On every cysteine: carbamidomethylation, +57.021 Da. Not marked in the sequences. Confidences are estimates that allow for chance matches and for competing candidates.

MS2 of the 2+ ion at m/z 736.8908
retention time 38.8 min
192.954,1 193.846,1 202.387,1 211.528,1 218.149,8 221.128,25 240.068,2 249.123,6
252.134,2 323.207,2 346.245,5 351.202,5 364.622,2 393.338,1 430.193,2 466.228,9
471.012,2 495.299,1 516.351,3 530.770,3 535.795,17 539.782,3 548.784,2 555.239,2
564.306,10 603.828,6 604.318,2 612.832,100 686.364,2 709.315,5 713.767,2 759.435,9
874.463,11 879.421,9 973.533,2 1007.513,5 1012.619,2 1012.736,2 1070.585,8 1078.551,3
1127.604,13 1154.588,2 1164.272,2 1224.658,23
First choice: TFPGPVDQDAVKAK
Confidence in the match: very strong, 99%
Molecular formula: C66H105N17O21
Monoisotopic mass: 1471.7671 Da
Explained intensity: 83%
Backbone bonds with an ion: 10 of 13
Taxon: Chaetomium thermophilum
Measured neutral mass: 1471.767 Da
Cleavage: one end was not made by the enzyme
Order taken from the database: Q8-D9, A10-V11, A13-K14
Labelled peaks:
192.954,1 [?] 193.846,1 [?] 202.387,1 [?] 211.528,1 [?] 218.149,8 [y(2)] 221.128,25 [a(2)] 240.068,2 [?] 249.123,6 [b(2)]
252.134,2 [internal PGP] 323.207,2 [?] 346.245,5 [y(3)] 351.202,5 [internal PGPV] 364.622,2 [?] 393.338,1 [?] 430.193,2 [?] 466.228,9 [internal PGPVD]
471.012,2 [?] 495.299,1 [?] 516.351,3 [y(5)] 530.770,3 [?] 535.795,17 [y(10)++] 539.782,3 [?] 548.784,2 [?] 555.239,2 [internal PVDQD]
564.306,10 [y(11)++] 603.828,6 [y(12)-H2O++] 604.318,2 [y(12)-NH3++] 612.832,100 [y(12)++] 686.364,2 [y(13)++] 709.315,5 [?] 713.767,2 [?] 759.435,9 [y(7)]
874.463,11 [y(8)] 879.421,9 [?] 973.533,2 [y(9)] 1007.513,5 [?] 1012.619,2 [?] 1012.736,2 [?] 1070.585,8 [y(10)] 1078.551,3 [?]
1127.604,13 [y(11)] 1154.588,2 [?] 1164.272,2 [?] 1224.658,23 [y(12)]

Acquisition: The sample is from Thermochaetoides thermophila. Experimental condition: material: purified mitochondrial complex I. The protease here was trypsin. How were the spectra acquired? On Orbitrap Fusion Lumos, using HCD.